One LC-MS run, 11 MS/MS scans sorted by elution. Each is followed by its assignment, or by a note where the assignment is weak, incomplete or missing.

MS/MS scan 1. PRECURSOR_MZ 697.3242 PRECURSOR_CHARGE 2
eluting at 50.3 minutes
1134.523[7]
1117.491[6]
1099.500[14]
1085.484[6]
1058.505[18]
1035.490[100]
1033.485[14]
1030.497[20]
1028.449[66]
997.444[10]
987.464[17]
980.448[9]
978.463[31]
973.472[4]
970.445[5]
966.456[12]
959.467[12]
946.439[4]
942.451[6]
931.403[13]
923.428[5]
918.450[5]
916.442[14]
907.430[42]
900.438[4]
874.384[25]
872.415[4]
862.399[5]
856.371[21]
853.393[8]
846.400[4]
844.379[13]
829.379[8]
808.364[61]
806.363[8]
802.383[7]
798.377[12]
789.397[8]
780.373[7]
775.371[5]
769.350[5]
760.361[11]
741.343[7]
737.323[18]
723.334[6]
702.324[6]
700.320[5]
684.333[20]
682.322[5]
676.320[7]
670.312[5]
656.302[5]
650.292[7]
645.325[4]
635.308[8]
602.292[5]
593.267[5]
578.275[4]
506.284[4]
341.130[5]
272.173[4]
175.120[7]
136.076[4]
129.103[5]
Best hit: GSDVGAVASSC(cam)VER
Reliability: near certain
PTMs: carbamidomethylation on C11
Theoretical neutral mass: 1392.6303 Da
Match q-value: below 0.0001
Protein match: N-acetylglucosaminylphosphatidylinositol deacetylase (BN1205_076450, A0A0F7UWF9)
Residues: 73-86
Protein's organism: Toxoplasma gondii
Labelled peaks:
1134.523[7] = ?
1117.491[6] = ?
1099.500[14] = ?
1085.484[6] = ?
1058.505[18] = ?
1035.490[100] = y10
1033.485[14] = ?
1030.497[20] = ?
1028.449[66] = ?
997.444[10] = ?
987.464[17] = ?
980.448[9] = ?
978.463[31] = y9
973.472[4] = ?
970.445[5] = ?
966.456[12] = ?
959.467[12] = ?
946.439[4] = ?
942.451[6] = ?
931.403[13] = ?
923.428[5] = ?
918.450[5] = ?
916.442[14] = ?
907.430[42] = y8
900.438[4] = ?
874.384[25] = ?
872.415[4] = ?
862.399[5] = ?
856.371[21] = ?
853.393[8] = ?
846.400[4] = ?
844.379[13] = ?
829.379[8] = ?
808.364[61] = y7
806.363[8] = ?
802.383[7] = ?
798.377[12] = ?
789.397[8] = ?
780.373[7] = ?
775.371[5] = ?
769.350[5] = ?
760.361[11] = ?
741.343[7] = ?
737.323[18] = y6
723.334[6] = ?
702.324[6] = ?
700.320[5] = ?
684.333[20] = ?
682.322[5] = ?
676.320[7] = ?
670.312[5] = ?
656.302[5] = ?
650.292[7] = y5
645.325[4] = ?
635.308[8] = ?
602.292[5] = ?
593.267[5] = ?
578.275[4] = ?
506.284[4] = ?
341.130[5] = ?
272.173[4] = ?
175.120[7] = y1
136.076[4] = ?
129.103[5] = ?

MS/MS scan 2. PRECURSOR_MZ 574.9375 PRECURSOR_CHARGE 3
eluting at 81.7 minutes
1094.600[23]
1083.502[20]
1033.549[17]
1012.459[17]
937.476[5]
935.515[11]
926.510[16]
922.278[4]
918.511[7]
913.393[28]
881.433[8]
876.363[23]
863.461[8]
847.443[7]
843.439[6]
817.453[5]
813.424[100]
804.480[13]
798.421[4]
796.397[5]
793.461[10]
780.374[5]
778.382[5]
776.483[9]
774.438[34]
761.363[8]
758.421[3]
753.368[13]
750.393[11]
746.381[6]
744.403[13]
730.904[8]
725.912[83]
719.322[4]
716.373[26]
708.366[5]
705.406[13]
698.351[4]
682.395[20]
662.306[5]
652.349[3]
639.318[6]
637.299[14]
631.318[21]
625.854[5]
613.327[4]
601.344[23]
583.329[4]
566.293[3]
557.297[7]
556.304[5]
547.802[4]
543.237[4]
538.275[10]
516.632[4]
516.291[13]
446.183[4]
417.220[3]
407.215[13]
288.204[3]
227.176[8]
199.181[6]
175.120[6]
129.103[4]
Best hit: RC(cam)EPFADPLTATC(cam)GK
Reliability: very likely
PTMs: carbamidomethylation on C2 and carbamidomethylation on C13
Theoretical neutral mass: 1721.7865 Da
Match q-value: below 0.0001
Labelled peaks:
1094.600[23] = ?
1083.502[20] = ?
1033.549[17] = ?
1012.459[17] = ?
937.476[5] = ?
935.515[11] = ?
926.510[16] = ?
922.278[4] = ?
918.511[7] = ?
913.393[28] = ?
881.433[8] = ?
876.363[23] = b7
863.461[8] = ?
847.443[7] = y8
843.439[6] = ?
817.453[5] = ?
813.424[100] = ?
804.480[13] = ?
798.421[4] = ?
796.397[5] = ?
793.461[10] = ?
780.374[5] = ?
778.382[5] = ?
776.483[9] = ?
774.438[34] = ?
761.363[8] = ?
758.421[3] = ?
753.368[13] = ?
750.393[11] = y7
746.381[6] = ?
744.403[13] = ?
730.904[8] = ?
725.912[83] = ?
719.322[4] = ?
716.373[26] = ?
708.366[5] = ?
705.406[13] = ?
698.351[4] = ?
682.395[20] = ?
662.306[5] = ?
652.349[3] = ?
639.318[6] = y12²⁺
637.299[14] = y6
631.318[21] = ?
625.854[5] = ?
613.327[4] = ?
601.344[23] = ?
583.329[4] = ?
566.293[3] = ?
557.297[7] = ?
556.304[5] = ?
547.802[4] = ?
543.237[4] = b4
538.275[10] = ?
516.632[4] = ?
516.291[13] = ?
446.183[4] = b3
417.220[3] = ?
407.215[13] = ?
288.204[3] = ?
227.176[8] = ?
199.181[6] = ?
175.120[6] = ?
129.103[4] = y1-H2O

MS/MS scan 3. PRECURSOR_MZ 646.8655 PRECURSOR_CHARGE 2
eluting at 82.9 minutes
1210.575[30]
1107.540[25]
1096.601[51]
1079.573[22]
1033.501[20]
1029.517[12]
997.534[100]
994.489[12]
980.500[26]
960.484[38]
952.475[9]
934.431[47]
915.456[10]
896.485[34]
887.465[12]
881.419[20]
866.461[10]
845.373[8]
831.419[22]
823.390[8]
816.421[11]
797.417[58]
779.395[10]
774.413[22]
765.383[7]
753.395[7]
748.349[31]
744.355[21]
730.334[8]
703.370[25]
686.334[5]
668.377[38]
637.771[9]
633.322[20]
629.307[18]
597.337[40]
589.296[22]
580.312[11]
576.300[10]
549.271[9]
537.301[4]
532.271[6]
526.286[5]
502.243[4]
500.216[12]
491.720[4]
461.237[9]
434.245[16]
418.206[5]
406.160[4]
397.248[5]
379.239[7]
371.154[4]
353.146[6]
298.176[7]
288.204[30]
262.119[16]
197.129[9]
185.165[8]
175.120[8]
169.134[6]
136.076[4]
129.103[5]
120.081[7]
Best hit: VPVTVEAPPDLR
Reliability: near certain
PTMs: none
Theoretical neutral mass: 1291.7136 Da
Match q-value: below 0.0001
Labelled peaks:
1210.575[30] = ?
1107.540[25] = ?
1096.601[51] = y10
1079.573[22] = y10-NH3
1033.501[20] = ?
1029.517[12] = ?
997.534[100] = y9
994.489[12] = ?
980.500[26] = y9-NH3
960.484[38] = ?
952.475[9] = ?
934.431[47] = ?
915.456[10] = ?
896.485[34] = y8
887.465[12] = ?
881.419[20] = ?
866.461[10] = ?
845.373[8] = ?
831.419[22] = ?
823.390[8] = ?
816.421[11] = ?
797.417[58] = y7
779.395[10] = ?
774.413[22] = ?
765.383[7] = ?
753.395[7] = ?
748.349[31] = ?
744.355[21] = ?
730.334[8] = ?
703.370[25] = ?
686.334[5] = ?
668.377[38] = y6
637.771[9] = ?
633.322[20] = ?
629.307[18] = ?
597.337[40] = y5
589.296[22] = ?
580.312[11] = y5-NH3
576.300[10] = ?
549.271[9] = ?
537.301[4] = ?
532.271[6] = ?
526.286[5] = int(PVTVE)
502.243[4] = ?
500.216[12] = ?
491.720[4] = ?
461.237[9] = ?
434.245[16] = ?
418.206[5] = ?
406.160[4] = ?
397.248[5] = b4
379.239[7] = b4-H2O
371.154[4] = ?
353.146[6] = ?
298.176[7] = int(PVT)
288.204[30] = y2
262.119[16] = ?
197.129[9] = b2
185.165[8] = ?
175.120[8] = y1
169.134[6] = a2
136.076[4] = ?
129.103[5] = ?
120.081[7] = ?
Probably co-isolated: FNVWDTAGQEK, charge 2, m/z 647.81; its peaks: b2 262.119; y4 461.237; y5 532.271; y6 633.322; y7 748.349; y8 934.431; y9 1033.501

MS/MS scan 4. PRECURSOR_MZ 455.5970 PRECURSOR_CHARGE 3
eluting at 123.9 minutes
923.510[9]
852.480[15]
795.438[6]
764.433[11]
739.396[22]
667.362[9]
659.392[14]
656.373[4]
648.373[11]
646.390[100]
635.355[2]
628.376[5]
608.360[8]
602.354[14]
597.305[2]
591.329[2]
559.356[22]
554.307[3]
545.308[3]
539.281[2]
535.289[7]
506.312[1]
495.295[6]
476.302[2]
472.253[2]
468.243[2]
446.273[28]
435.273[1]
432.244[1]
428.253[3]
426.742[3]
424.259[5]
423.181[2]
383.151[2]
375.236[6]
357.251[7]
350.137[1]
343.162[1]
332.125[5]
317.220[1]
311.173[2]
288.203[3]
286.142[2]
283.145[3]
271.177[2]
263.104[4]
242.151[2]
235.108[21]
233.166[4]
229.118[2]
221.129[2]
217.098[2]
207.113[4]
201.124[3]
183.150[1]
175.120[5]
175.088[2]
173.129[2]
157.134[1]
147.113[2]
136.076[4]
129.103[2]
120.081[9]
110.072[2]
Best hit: QTVLALMNHPLK
Reliability: near certain
PTMs: none
Theoretical neutral mass: 1363.7646 Da
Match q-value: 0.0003
Protein match: Transmembrane protein (BN1205_107970, A0A0F7V823)
Residues: 435-446
Protein's organism: Toxoplasma gondii
Labelled peaks:
923.510[9] = y8
852.480[15] = y7
795.438[6] = ?
764.433[11] = ?
739.396[22] = y6
667.362[9] = ?
659.392[14] = ?
656.373[4] = ?
648.373[11] = ?
646.390[100] = ?
635.355[2] = ?
628.376[5] = ?
608.360[8] = y5
602.354[14] = ?
597.305[2] = ?
591.329[2] = y5-NH3
559.356[22] = ?
554.307[3] = ?
545.308[3] = ?
539.281[2] = ?
535.289[7] = ?
506.312[1] = ?
495.295[6] = b5-H2O
476.302[2] = y4-H2O
472.253[2] = ?
468.243[2] = ?
446.273[28] = ?
435.273[1] = ?
432.244[1] = ?
428.253[3] = ?
426.742[3] = y7²⁺
424.259[5] = b4-H2O
423.181[2] = ?
383.151[2] = ?
375.236[6] = ?
357.251[7] = y3
350.137[1] = ?
343.162[1] = ?
332.125[5] = ?
317.220[1] = ?
311.173[2] = b3-H2O
288.203[3] = ?
286.142[2] = ?
283.145[3] = ?
271.177[2] = ?
263.104[4] = ?
242.151[2] = ?
235.108[21] = ?
233.166[4] = ?
229.118[2] = ?
221.129[2] = ?
217.098[2] = ?
207.113[4] = ?
201.124[3] = ?
183.150[1] = ?
175.120[5] = ?
175.088[2] = ?
173.129[2] = ?
157.134[1] = ?
147.113[2] = y1
136.076[4] = ?
129.103[2] = y1-H2O
120.081[9] = ?
110.072[2] = imm. H

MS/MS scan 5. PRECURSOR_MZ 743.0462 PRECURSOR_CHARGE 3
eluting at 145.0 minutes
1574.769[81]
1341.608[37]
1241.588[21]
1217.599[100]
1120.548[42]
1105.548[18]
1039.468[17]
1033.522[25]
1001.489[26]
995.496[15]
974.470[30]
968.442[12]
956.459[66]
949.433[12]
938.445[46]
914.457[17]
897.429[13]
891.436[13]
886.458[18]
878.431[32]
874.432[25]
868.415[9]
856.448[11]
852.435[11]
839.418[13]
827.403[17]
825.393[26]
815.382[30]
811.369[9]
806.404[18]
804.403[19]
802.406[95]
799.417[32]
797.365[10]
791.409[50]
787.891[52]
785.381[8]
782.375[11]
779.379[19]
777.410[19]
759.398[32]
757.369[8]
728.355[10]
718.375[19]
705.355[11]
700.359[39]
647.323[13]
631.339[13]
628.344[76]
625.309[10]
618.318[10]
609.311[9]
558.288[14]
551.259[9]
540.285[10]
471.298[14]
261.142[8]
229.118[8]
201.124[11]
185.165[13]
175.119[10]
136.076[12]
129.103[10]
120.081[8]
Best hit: IPENAKPPYPSFSVGWQGPR
Reliability: very likely
PTMs: none
Theoretical neutral mass: 2226.1222 Da
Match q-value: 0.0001
Labelled peaks:
1574.769[81] = y14
1341.608[37] = ?
1241.588[21] = ?
1217.599[100] = y11
1120.548[42] = y10
1105.548[18] = ?
1039.468[17] = ?
1033.522[25] = y9
1001.489[26] = ?
995.496[15] = ?
974.470[30] = ?
968.442[12] = ?
956.459[66] = ?
949.433[12] = ?
938.445[46] = ?
914.457[17] = ?
897.429[13] = ?
891.436[13] = ?
886.458[18] = y8
878.431[32] = ?
874.432[25] = ?
868.415[9] = ?
856.448[11] = ?
852.435[11] = ?
839.418[13] = ?
827.403[17] = ?
825.393[26] = ?
815.382[30] = ?
811.369[9] = ?
806.404[18] = ?
804.403[19] = ?
802.406[95] = ?
799.417[32] = y7
797.365[10] = ?
791.409[50] = ?
787.891[52] = y14²⁺
785.381[8] = ?
782.375[11] = ?
779.379[19] = y14-NH3²⁺
777.410[19] = ?
759.398[32] = ?
757.369[8] = ?
728.355[10] = ?
718.375[19] = ?
705.355[11] = y19³⁺
700.359[39] = y6
647.323[13] = ?
631.339[13] = ?
628.344[76] = ?
625.309[10] = ?
618.318[10] = ?
609.311[9] = y11²⁺
558.288[14] = ?
551.259[9] = ?
540.285[10] = ?
471.298[14] = ?
261.142[8] = ?
229.118[8] = ?
201.124[11] = ?
185.165[13] = ?
175.119[10] = y1
136.076[12] = imm. Y
129.103[10] = ?
120.081[8] = imm. F

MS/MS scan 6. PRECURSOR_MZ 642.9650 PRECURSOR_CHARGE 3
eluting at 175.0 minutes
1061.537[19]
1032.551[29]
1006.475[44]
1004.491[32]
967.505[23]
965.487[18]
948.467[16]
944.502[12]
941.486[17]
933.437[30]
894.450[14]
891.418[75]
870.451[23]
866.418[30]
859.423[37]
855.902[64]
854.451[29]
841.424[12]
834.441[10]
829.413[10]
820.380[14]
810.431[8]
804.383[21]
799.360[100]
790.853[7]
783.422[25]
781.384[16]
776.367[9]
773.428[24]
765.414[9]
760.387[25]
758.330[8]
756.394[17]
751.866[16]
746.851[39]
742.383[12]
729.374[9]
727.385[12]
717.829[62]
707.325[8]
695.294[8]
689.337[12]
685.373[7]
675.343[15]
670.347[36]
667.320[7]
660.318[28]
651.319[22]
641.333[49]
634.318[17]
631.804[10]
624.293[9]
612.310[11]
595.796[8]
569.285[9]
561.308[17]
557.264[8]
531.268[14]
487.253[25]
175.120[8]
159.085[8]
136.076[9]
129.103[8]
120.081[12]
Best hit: GETFDMNTHLFFPQDK
Reliability: very likely
PTMs: none
Theoretical neutral mass: 1925.8618 Da
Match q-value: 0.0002
Protein match: DNA-directed RNA polymerase subunit (BN1205_104680, V4YU85)
Residues: 2380-2395
Protein's organism: Toxoplasma gondii
Labelled peaks:
1061.537[19] = ?
1032.551[29] = ?
1006.475[44] = ?
1004.491[32] = ?
967.505[23] = ?
965.487[18] = ?
948.467[16] = ?
944.502[12] = ?
941.486[17] = ?
933.437[30] = ?
894.450[14] = ?
891.418[75] = ?
870.451[23] = ?
866.418[30] = ?
859.423[37] = ?
855.902[64] = ?
854.451[29] = ?
841.424[12] = ?
834.441[10] = ?
829.413[10] = ?
820.380[14] = y13²⁺
810.431[8] = ?
804.383[21] = ?
799.360[100] = ?
790.853[7] = ?
783.422[25] = ?
781.384[16] = y6
776.367[9] = ?
773.428[24] = ?
765.414[9] = ?
760.387[25] = ?
758.330[8] = ?
756.394[17] = ?
751.866[16] = ?
746.851[39] = y12²⁺
742.383[12] = ?
729.374[9] = ?
727.385[12] = ?
717.829[62] = ?
707.325[8] = ?
695.294[8] = ?
689.337[12] = y11²⁺
685.373[7] = ?
675.343[15] = ?
670.347[36] = ?
667.320[7] = ?
660.318[28] = ?
651.319[22] = ?
641.333[49] = ?
634.318[17] = y5
631.804[10] = ?
624.293[9] = ?
612.310[11] = ?
595.796[8] = ?
569.285[9] = ?
561.308[17] = ?
557.264[8] = ?
531.268[14] = ?
487.253[25] = y4
175.120[8] = ?
159.085[8] = ?
136.076[9] = ?
129.103[8] = y1-H2O
120.081[12] = imm. F

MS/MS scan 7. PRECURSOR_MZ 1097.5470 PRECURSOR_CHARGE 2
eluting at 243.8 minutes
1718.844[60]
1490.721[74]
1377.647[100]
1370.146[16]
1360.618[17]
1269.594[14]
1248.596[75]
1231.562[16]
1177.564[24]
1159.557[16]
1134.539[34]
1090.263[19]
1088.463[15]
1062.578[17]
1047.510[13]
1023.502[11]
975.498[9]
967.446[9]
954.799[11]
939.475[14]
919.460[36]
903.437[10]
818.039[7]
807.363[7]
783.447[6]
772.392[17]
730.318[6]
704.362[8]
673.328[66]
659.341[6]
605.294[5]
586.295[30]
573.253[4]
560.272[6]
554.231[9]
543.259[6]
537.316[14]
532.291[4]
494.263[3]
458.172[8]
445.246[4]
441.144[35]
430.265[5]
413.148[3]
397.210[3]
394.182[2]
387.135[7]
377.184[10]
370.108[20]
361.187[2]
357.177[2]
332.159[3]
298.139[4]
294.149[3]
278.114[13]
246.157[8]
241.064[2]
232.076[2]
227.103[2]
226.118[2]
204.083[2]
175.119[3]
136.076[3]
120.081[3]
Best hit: YNVVDLLENSQFVSPQDAR
Reliability: near certain
PTMs: none
Theoretical neutral mass: 2193.0702 Da
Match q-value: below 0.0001
Protein match: RNA polymerase II accessory factor CDC73 (BN1205_107660, B6KRB0)
Residues: 466-484
Protein's organism: Toxoplasma gondii
Labelled peaks:
1718.844[60] = y15
1490.721[74] = y13
1377.647[100] = y12
1370.146[16] = ?
1360.618[17] = y12-NH3
1269.594[14] = ?
1248.596[75] = y11
1231.562[16] = y11-NH3
1177.564[24] = ?
1159.557[16] = ?
1134.539[34] = y10
1090.263[19] = ?
1088.463[15] = ?
1062.578[17] = ?
1047.510[13] = y9
1023.502[11] = ?
975.498[9] = ?
967.446[9] = ?
954.799[11] = ?
939.475[14] = ?
919.460[36] = y8
903.437[10] = ?
818.039[7] = ?
807.363[7] = ?
783.447[6] = ?
772.392[17] = y7
730.318[6] = ?
704.362[8] = b6
673.328[66] = y6
659.341[6] = ?
605.294[5] = ?
586.295[30] = y5
573.253[4] = ?
560.272[6] = ?
554.231[9] = ?
543.259[6] = ?
537.316[14] = ?
532.291[4] = ?
494.263[3] = ?
458.172[8] = ?
445.246[4] = ?
441.144[35] = ?
430.265[5] = ?
413.148[3] = ?
397.210[3] = ?
394.182[2] = ?
387.135[7] = ?
377.184[10] = b3
370.108[20] = ?
361.187[2] = y3
357.177[2] = int(LEN)
332.159[3] = ?
298.139[4] = ?
294.149[3] = ?
278.114[13] = b2
246.157[8] = y2
241.064[2] = ?
232.076[2] = ?
227.103[2] = ?
226.118[2] = int(PQ)
204.083[2] = ?
175.119[3] = y1
136.076[3] = imm. Y
120.081[3] = imm. F

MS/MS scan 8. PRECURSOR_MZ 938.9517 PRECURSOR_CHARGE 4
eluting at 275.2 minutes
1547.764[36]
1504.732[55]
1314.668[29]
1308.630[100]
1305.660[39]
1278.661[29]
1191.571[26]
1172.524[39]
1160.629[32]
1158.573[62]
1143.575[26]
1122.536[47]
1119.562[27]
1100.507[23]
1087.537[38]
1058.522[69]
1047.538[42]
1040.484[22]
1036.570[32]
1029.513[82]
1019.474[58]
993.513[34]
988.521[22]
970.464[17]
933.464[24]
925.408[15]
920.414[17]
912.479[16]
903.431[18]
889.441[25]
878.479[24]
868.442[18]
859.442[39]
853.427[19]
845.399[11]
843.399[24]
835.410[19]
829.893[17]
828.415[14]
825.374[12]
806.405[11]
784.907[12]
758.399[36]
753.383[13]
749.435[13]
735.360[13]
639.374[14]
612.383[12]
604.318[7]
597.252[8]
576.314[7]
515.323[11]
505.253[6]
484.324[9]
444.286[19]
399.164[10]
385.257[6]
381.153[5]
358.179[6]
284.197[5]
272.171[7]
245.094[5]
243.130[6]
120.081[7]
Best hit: GSGAGSPMLFVM(ox)QWDRPTWQPVWEDEHQVIPR
Reliability: toss-up
Not ruled out: GSGAGSPM(ox)LFVMQWDRPTWQPVWEDEHQVIPR (long shot)
Protein match: Putative transmembrane protein (BN1205_025590, B6KJ93)
Residues: 111-142
Protein's organism: Toxoplasma gondii
Labelled peaks (first sequence):
1547.764[36] = ?
1504.732[55] = y12
1314.668[29] = ?
1308.630[100] = y10
1305.660[39] = ?
1278.661[29] = ?
1191.571[26] = ?
1172.524[39] = ?
1160.629[32] = ?
1158.573[62] = ?
1143.575[26] = ?
1122.536[47] = y9
1119.562[27] = ?
1100.507[23] = ?
1087.537[38] = ?
1058.522[69] = ?
1047.538[42] = ?
1040.484[22] = ?
1036.570[32] = ?
1029.513[82] = ?
1019.474[58] = ?
993.513[34] = y8
988.521[22] = ?
970.464[17] = ?
933.464[24] = ?
925.408[15] = ?
920.414[17] = ?
912.479[16] = ?
903.431[18] = ?
889.441[25] = ?
878.479[24] = y7
868.442[18] = ?
859.442[39] = ?
853.427[19] = ?
845.399[11] = ?
843.399[24] = ?
835.410[19] = ?
829.893[17] = ?
828.415[14] = ?
825.374[12] = ?
806.405[11] = ?
784.907[12] = ?
758.399[36] = ?
753.383[13] = ?
749.435[13] = y6
735.360[13] = int(PMLFVM(ox))
639.374[14] = ?
612.383[12] = y5
604.318[7] = ?
597.252[8] = ?
576.314[7] = ?
515.323[11] = ?
505.253[6] = ?
484.324[9] = y4
444.286[19] = ?
399.164[10] = b6-H2O
385.257[6] = y3
381.153[5] = ?
358.179[6] = ?
284.197[5] = ?
272.171[7] = y2
245.094[5] = ?
243.130[6] = ?
120.081[7] = imm. F

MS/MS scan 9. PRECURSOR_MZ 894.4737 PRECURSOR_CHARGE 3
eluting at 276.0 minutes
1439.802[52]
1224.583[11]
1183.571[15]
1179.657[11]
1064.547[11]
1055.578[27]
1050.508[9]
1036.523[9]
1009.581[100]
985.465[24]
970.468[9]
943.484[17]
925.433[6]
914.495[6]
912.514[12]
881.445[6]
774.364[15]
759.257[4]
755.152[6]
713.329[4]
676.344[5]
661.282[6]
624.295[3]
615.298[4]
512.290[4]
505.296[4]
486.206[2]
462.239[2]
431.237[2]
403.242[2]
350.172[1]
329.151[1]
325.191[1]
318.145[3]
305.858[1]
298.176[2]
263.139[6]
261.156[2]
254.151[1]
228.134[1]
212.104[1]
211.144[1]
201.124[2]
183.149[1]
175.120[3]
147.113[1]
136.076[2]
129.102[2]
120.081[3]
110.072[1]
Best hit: IPETAFDPNVASPYGLPSSLLHSLR
Reliability: very likely
PTMs: none
Theoretical neutral mass: 2680.3861 Da
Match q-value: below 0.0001
Protein match: DEAD-box RNA helicase-like protein or U3 small nucleolar RNA-associated protein 25 (BN1205_018240, V4ZW48)
Residues: 504-528
Protein's organism: Toxoplasma gondii
Labelled peaks:
1439.802[52] = y13
1224.583[11] = b12-H2O
1183.571[15] = ?
1179.657[11] = ?
1064.547[11] = ?
1055.578[27] = ?
1050.508[9] = ?
1036.523[9] = ?
1009.581[100] = y9
985.465[24] = b9
970.468[9] = ?
943.484[17] = ?
925.433[6] = ?
914.495[6] = ?
912.514[12] = y8
881.445[6] = ?
774.364[15] = b7
759.257[4] = ?
755.152[6] = ?
713.329[4] = ?
676.344[5] = ?
661.282[6] = int(PETAFD)
624.295[3] = ?
615.298[4] = ?
512.290[4] = y4
505.296[4] = y9²⁺
486.206[2] = ?
462.239[2] = ?
431.237[2] = ?
403.242[2] = ?
350.172[1] = ?
329.151[1] = ?
325.191[1] = ?
318.145[3] = int(PYG)
305.858[1] = ?
298.176[2] = int(LPS)
263.139[6] = ?
261.156[2] = ?
254.151[1] = ?
228.134[1] = ?
212.104[1] = int(PN)
211.144[1] = b2
201.124[2] = int(SL)
183.149[1] = a2
175.120[3] = y1
147.113[1] = ?
136.076[2] = imm. Y
129.102[2] = ?
120.081[3] = imm. F
110.072[1] = imm. H

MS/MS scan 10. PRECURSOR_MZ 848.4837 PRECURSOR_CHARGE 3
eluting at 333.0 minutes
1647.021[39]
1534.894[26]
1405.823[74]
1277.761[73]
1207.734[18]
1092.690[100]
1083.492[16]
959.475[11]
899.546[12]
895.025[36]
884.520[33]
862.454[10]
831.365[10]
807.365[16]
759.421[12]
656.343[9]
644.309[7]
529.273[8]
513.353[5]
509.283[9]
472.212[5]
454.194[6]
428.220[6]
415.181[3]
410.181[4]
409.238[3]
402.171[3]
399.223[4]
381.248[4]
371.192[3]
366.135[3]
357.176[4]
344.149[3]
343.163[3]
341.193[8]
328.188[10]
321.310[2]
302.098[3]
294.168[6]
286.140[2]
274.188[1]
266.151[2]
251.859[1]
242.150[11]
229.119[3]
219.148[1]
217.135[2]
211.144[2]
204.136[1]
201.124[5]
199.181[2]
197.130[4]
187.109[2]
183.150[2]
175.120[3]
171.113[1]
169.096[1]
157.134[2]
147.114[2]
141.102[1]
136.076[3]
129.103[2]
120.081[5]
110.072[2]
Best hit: GALLDDAVAALQQANPQQLLRPLK
Reliability: very likely
PTMs: none
Theoretical neutral mass: 2542.4231 Da
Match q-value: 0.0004
Labelled peaks:
1647.021[39] = ?
1534.894[26] = ?
1405.823[74] = y12
1277.761[73] = y11
1207.734[18] = ?
1092.690[100] = y9
1083.492[16] = ?
959.475[11] = ?
899.546[12] = ?
895.025[36] = y16²⁺
884.520[33] = ?
862.454[10] = ?
831.365[10] = ?
807.365[16] = ?
759.421[12] = ?
656.343[9] = ?
644.309[7] = ?
529.273[8] = ?
513.353[5] = y4
509.283[9] = ?
472.212[5] = ?
454.194[6] = ?
428.220[6] = ?
415.181[3] = int(LDDA)
410.181[4] = ?
409.238[3] = ?
402.171[3] = ?
399.223[4] = ?
381.248[4] = ?
371.192[3] = ?
366.135[3] = ?
357.176[4] = int(DAVA)
344.149[3] = ?
343.163[3] = ?
341.193[8] = ?
328.188[10] = ?
321.310[2] = ?
302.098[3] = int(DDA)
294.168[6] = ?
286.140[2] = int(DAV)
274.188[1] = ?
266.151[2] = ?
251.859[1] = ?
242.150[11] = b3
229.119[3] = int(LD)
219.148[1] = ?
217.135[2] = ?
211.144[2] = int(PL)
204.136[1] = ?
201.124[5] = int(LD-CO)
199.181[2] = ?
197.130[4] = ?
187.109[2] = ?
183.150[2] = int(PL-CO)
175.120[3] = ?
171.113[1] = int(AV)
169.096[1] = ?
157.134[2] = ?
147.114[2] = y1
141.102[1] = ?
136.076[3] = ?
129.103[2] = y1-H2O
120.081[5] = ?
110.072[2] = ?

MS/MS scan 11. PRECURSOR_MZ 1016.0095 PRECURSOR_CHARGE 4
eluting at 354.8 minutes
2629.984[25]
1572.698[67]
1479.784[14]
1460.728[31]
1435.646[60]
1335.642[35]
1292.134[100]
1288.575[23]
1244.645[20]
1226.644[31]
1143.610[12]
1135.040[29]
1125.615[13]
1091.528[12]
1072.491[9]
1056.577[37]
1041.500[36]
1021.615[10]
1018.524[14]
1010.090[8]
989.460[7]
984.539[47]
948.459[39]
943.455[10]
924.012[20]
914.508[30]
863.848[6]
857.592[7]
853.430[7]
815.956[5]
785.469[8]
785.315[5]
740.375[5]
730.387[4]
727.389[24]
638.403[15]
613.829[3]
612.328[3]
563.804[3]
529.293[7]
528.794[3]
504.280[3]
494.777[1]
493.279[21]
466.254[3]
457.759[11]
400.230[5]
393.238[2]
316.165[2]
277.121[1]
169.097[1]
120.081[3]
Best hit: RPASLLFEAASTFSPAFSVGEPLLHFSEETDAQQPQR
Reliability: near certain
PTMs: none
Theoretical neutral mass: 4059.9967 Da
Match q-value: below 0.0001
Protein match: NUP210 Ig-like domain-containing protein (TGRH88_002520, A0A7J6KH57)
Residues: 2831-2867
Protein's organism: Toxoplasma gondii
Labelled peaks:
2629.984[25] = ?
1572.698[67] = y13
1479.784[14] = ?
1460.728[31] = b14-H2O
1435.646[60] = y12
1335.642[35] = y24²⁺
1292.134[100] = y23²⁺
1288.575[23] = y11
1244.645[20] = b12
1226.644[31] = b12-H2O
1143.610[12] = b11
1135.040[29] = ?
1125.615[13] = b11-H2O
1091.528[12] = ?
1072.491[9] = y9
1056.577[37] = b10
1041.500[36] = y18²⁺
1021.615[10] = ?
1018.524[14] = ?
1010.090[8] = ?
989.460[7] = ?
984.539[47] = ?
948.459[39] = y16²⁺
943.455[10] = y8
924.012[20] = ?
914.508[30] = b8
863.848[6] = ?
857.592[7] = ?
853.430[7] = ?
815.956[5] = ?
785.469[8] = b7
785.315[5] = ?
740.375[5] = ?
730.387[4] = ?
727.389[24] = y6
638.403[15] = b6
613.829[3] = b12-H2O²⁺
612.328[3] = ?
563.804[3] = b11-NH3²⁺
529.293[7] = ?
528.794[3] = b10²⁺
504.280[3] = ?
494.777[1] = ?
493.279[21] = b9²⁺
466.254[3] = ?
457.759[11] = b8²⁺
400.230[5] = y3
393.238[2] = b7²⁺
316.165[2] = int(PAF)
277.121[1] = ?
169.097[1] = int(PA)
120.081[3] = imm. F

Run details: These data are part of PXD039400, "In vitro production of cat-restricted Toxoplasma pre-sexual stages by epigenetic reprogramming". Species listed for the study: Homo sapiens and Toxoplasma gondii RH. The sample: strain: RH AP2XII-1 mAID / AP2XI-2 mAID; material: infected human foreskin fibroblast cells; genotype: AP2XII-1 and AP2XI-2 conditional double knockdown (auxin-inducible degron); treatment: indole-3-acetic acid (AP2 depletion); time: 48 h; medium: DMEM with 10% fetal bovine serum. The protease used was trypsin. Data were collected on Q Exactive HF.